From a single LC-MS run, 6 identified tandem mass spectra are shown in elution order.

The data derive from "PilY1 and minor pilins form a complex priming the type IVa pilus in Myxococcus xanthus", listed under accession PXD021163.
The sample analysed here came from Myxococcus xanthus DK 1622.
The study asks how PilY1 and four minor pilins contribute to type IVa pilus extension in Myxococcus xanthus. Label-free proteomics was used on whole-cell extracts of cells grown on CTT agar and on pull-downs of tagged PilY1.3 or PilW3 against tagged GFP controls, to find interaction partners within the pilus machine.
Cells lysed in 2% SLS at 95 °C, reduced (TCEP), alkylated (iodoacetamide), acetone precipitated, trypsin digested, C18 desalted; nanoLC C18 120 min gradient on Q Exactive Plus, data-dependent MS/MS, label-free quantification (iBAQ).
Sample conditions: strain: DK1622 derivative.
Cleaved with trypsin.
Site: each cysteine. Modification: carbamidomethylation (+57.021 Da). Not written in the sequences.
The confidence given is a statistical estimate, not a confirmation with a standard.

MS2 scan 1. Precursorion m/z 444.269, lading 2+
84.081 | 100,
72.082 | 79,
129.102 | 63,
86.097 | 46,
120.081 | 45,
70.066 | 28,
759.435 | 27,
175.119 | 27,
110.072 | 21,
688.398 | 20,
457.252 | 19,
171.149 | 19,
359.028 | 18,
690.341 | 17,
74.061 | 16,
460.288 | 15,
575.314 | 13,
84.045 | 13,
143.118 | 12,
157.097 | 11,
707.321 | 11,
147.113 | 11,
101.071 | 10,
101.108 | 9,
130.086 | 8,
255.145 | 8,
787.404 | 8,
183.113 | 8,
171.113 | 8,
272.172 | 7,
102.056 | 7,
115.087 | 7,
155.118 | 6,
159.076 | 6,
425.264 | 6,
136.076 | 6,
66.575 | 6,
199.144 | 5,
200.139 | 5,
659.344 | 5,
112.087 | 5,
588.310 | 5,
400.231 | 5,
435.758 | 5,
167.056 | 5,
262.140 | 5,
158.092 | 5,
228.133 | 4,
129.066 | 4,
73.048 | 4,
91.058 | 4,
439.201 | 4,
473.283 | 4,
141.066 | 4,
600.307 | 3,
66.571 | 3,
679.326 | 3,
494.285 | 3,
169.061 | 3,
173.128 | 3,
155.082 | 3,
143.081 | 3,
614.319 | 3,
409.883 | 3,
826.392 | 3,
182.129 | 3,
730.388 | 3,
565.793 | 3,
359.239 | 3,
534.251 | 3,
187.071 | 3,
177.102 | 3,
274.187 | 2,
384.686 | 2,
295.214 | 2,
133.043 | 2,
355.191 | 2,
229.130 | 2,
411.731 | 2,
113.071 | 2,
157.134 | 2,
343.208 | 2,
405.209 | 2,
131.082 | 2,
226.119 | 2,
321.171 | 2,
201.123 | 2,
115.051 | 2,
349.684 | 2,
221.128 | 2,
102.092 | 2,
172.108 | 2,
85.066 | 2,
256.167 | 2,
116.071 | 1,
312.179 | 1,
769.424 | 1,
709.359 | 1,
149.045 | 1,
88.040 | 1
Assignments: y1 at 175.12, y3 at 359.24, y4 at 460.29, y5 at 575.31, y6 at 688.40, y7 at 759.44, b2 at 200.14, y1-NH3 at 158.09, b2-H2O at 182.13, b2-NH3 at 183.11, b3-H2O at 295.21, a1 at 101.11, p-NH3++ at 435.76, imm. T at 74.06, imm. K-NH3 at 84.08, imm. L/I at 86.10, imm. D at 88.04, imm. R-NH3 at 112.09
Peptide: KAIDTALR
Confidence in the match: 99%
Calculated monoisotopic mass: 886.5236 Da
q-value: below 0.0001
Species: Myxococcus xanthus
Precursor neutral mass: 886.523 Da
Probably mixed in: VVGVETER (2+, m/z 444.74): b2 at 199.14, b3 at 256.17, y3 at 405.21, y4 at 534.25, y6 at 690.34

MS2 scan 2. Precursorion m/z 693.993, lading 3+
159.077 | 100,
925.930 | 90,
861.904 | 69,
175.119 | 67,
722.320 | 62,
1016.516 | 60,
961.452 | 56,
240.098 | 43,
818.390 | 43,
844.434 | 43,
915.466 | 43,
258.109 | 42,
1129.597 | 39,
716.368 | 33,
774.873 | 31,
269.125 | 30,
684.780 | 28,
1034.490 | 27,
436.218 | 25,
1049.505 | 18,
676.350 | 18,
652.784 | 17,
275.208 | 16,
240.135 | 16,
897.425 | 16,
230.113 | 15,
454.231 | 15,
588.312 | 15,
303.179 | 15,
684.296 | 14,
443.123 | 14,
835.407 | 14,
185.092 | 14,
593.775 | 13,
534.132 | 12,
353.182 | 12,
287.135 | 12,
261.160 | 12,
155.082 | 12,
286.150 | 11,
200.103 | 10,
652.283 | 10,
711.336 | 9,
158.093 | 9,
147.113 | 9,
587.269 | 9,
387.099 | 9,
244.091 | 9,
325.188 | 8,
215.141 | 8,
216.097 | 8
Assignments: y1 at 147.11, y2 at 275.21, y14++ at 774.87, y15++ at 818.39, y16++ at 861.90, y17++ at 897.43, y18++ at 925.93, y19++ at 961.45, b2 at 159.08, b3 at 230.11, b4 at 287.14, b4-H2O at 269.13, int. AAG at 200.10, int. GAS at 216.10
Peptide: SAAGASSGAEEKAEETAEEKK
Confidence in the match: 90%
Calculated monoisotopic mass: 2078.9604 Da
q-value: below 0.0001
Species: Myxococcus xanthus
Precursor neutral mass: 2078.957 Da
Probably mixed in: EQLTAQQGQVER (2+, m/z 693.85): y1 at 175.12, b2 at 258.11, y5 at 588.31, y6 at 716.37, y8 at 915.47, y9 at 1016.52, y10 at 1129.60

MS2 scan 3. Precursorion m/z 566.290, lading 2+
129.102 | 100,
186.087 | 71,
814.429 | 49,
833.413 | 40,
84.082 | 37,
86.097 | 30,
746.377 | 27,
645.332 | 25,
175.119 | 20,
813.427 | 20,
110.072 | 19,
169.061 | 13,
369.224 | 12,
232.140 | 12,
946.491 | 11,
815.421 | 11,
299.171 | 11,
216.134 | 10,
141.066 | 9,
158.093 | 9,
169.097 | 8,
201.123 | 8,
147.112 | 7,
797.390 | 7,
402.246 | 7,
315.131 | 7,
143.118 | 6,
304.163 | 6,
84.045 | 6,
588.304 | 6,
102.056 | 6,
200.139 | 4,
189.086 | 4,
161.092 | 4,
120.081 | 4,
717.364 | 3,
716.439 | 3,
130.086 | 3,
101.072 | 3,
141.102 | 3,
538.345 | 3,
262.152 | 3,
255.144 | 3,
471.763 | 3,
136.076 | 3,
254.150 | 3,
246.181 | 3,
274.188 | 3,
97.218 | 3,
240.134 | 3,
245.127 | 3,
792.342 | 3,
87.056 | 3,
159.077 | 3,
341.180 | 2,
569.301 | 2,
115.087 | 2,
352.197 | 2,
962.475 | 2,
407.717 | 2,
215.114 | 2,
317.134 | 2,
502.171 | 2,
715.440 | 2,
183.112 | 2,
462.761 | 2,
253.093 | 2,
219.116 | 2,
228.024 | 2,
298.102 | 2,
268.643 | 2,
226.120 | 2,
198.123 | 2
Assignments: y1 at 175.12, y2 at 232.14, y4 at 402.25, y7 at 645.33, y8 at 746.38, y9 at 833.41, y10 at 946.49, b2 at 186.09, b3 at 299.17, y2-NH3 at 215.11, b2-NH3 at 169.06, a2 at 158.09, int. GGEA at 315.13, imm. E-H2O at 84.05, imm. L/I at 86.10, imm. N at 87.06, imm. E at 102.06
Peptide: ANLSTGGEAVGR
Confidence in the match: 99%
Calculated monoisotopic mass: 1130.5680 Da
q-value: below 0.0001
Species: Myxococcus xanthus
Precursor neutral mass: 1130.565 Da

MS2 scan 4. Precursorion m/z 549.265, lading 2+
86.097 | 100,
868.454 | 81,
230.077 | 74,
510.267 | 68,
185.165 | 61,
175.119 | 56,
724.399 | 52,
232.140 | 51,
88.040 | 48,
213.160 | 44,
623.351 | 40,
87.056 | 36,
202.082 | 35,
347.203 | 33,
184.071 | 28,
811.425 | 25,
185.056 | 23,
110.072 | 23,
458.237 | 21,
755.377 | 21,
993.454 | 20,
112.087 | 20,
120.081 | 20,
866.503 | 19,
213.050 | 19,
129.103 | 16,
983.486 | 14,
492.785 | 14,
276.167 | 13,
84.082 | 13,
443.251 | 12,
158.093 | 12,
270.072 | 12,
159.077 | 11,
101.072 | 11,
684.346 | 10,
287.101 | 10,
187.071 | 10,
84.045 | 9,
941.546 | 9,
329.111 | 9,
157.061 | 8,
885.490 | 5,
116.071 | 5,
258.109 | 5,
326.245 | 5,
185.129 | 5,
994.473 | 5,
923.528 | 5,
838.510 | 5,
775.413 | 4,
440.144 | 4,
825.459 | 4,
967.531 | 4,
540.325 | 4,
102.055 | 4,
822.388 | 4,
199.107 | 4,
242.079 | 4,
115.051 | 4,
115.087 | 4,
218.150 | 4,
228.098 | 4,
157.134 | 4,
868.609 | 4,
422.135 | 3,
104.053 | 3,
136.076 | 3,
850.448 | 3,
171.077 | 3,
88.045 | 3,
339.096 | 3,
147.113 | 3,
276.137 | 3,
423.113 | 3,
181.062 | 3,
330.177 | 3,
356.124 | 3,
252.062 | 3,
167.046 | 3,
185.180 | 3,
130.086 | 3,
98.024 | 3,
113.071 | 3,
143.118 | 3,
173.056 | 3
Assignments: y1 at 175.12, y2 at 276.17, y3 at 347.20, y4 at 510.27, y5 at 623.35, y6 at 724.40, y7 at 811.43, y8 at 868.45, y9 at 983.49, b2 at 230.08, b3 at 287.10, y1-NH3 at 158.09, y3-NH3 at 330.18, y8-H2O at 850.45, b2-NH3 at 213.05, b3-NH3 at 270.07, b4-H2O at 356.12, a1 at 87.06, a2 at 202.08, int. DG at 173.06, imm. L/I at 86.10, imm. D at 88.04, imm. R-NH3 at 112.09, imm. Y at 136.08
Peptide: NDGSTLYATR
Confidence in the match: 99%
Calculated monoisotopic mass: 1096.5149 Da
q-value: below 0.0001
Species: Myxococcus xanthus
Precursor neutral mass: 1096.515 Da

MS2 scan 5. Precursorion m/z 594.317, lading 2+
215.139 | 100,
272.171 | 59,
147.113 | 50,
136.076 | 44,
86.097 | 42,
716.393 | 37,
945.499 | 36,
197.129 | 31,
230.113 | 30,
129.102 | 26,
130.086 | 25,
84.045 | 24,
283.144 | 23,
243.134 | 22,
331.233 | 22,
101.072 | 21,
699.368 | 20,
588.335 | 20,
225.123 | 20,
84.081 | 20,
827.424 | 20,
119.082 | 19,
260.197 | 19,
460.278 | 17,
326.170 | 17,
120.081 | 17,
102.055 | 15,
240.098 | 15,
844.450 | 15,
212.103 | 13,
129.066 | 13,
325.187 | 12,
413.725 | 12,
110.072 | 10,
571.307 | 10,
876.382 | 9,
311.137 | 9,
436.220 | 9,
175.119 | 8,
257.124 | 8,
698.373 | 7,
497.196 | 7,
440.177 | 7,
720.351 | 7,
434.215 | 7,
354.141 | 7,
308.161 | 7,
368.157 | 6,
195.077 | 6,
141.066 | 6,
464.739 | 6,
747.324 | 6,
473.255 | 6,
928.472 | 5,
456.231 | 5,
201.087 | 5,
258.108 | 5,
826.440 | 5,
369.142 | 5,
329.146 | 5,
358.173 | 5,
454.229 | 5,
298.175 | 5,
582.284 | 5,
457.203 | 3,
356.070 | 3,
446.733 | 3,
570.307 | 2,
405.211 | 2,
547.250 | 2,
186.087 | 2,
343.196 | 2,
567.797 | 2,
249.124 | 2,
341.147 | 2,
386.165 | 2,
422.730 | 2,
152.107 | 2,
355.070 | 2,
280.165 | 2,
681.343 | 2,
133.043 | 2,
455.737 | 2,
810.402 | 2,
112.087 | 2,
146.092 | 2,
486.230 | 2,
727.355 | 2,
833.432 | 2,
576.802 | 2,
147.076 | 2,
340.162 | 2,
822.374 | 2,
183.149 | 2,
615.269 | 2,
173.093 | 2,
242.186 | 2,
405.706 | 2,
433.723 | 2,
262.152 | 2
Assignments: y1 at 147.11, y2 at 260.20, y3 at 331.23, y4 at 460.28, y5 at 588.34, y6 at 716.39, y7 at 844.45, y7++ at 422.73, y8 at 945.50, y8++ at 473.26, b2 at 243.13, y1-H2O at 129.10, y1-NH3 at 130.09, y2-H2O at 242.19, y5-NH3 at 571.31, y6-NH3 at 699.37, y7-H2O at 826.44, y7-NH3 at 827.42, y7-H2O++ at 413.73, y8-NH3 at 928.47, y8-NH3++ at 464.74, b2-H2O at 225.12, b3-H2O at 326.17, b4-H2O at 454.23, b5-H2O at 582.28, a1 at 102.06, a2 at 215.14, int. EA-CO at 173.09, int. EA at 201.09, int. TQ-H2O at 212.10, int. TQ at 230.11, int. QE-H2O at 240.10, int. QQ at 257.12, int. QE at 258.11, int. QEA-H2O at 311.14, int. LTQ-H2O at 325.19, int. QEA at 329.15, int. TQQ-H2O at 340.16, int. LTQ at 343.20, int. TQQ at 358.17, int. QQE-H2O at 368.16, int. QQE at 386.17, int. QQEA at 457.20, int. TQQQ at 486.23, imm. E-H2O at 84.05, imm. K-NH3 at 84.08, imm. L/I at 86.10, imm. Q at 101.07
Peptide: ELTQQQEALK
Confidence in the match: 99%
Calculated monoisotopic mass: 1186.6194 Da
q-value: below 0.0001
Species: Myxococcus xanthus
Precursor neutral mass: 1186.619 Da

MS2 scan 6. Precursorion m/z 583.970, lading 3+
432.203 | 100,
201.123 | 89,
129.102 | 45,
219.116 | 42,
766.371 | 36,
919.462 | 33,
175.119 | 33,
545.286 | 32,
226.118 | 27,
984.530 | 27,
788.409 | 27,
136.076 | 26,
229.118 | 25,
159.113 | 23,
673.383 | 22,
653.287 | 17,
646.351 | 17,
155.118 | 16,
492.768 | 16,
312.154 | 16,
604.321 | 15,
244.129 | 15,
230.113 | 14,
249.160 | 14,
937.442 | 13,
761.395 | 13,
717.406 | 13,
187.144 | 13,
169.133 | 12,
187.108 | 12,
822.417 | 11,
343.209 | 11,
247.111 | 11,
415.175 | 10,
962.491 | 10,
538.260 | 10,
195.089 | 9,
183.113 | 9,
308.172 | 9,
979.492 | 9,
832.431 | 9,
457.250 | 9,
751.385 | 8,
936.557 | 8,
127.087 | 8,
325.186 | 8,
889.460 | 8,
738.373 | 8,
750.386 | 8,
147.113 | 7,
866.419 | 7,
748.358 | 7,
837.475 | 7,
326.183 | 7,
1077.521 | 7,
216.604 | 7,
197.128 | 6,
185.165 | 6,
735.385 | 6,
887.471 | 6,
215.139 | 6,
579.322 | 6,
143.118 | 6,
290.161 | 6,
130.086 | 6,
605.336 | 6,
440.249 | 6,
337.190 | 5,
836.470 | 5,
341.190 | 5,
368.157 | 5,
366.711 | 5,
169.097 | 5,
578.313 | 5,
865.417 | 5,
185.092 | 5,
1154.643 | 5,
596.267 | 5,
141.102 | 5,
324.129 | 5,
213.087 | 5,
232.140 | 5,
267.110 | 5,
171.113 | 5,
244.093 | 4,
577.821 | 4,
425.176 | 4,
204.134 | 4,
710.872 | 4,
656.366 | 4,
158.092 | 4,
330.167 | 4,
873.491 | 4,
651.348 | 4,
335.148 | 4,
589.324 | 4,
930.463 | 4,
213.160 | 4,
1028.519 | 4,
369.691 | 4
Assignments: y1 at 175.12, y2 at 335.15, y3 at 432.20, y3++ at 216.60, y4 at 545.29, y5 at 673.38, y5++ at 337.19, y6 at 788.41, y7 at 887.47, y8 at 984.53, y8++ at 492.77, y10 at 1154.64, y10++ at 577.82, y11++ at 646.35, y12++ at 710.87, y13++ at 761.40, b2 at 229.12, b3 at 330.17, b5 at 596.27, b6 at 653.29, b7 at 766.37, b9 at 962.49, b10 at 1077.52, y1-NH3 at 158.09, y3-NH3 at 415.18, b3-H2O at 312.15, b7-H2O at 748.36, a2 at 201.12, a7 at 738.37, int. GL-CO at 143.12, int. PV-CO at 169.13, int. GL at 171.11, int. LT-CO at 187.14, int. HG at 195.09, int. PV at 197.13, int. LT at 215.14, int. DK at 244.13, int. EH at 267.11, int. HGL at 308.17, int. EHG at 324.13, int. TEH at 368.16, int. TEHG at 425.18, int. PVDK at 440.25
Peptide: DLTEHGLPVDKLPCR
Confidence in the match: 99%
Calculated monoisotopic mass: 1748.8880 Da
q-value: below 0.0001
Species: Myxococcus xanthus
Precursor neutral mass: 1748.888 Da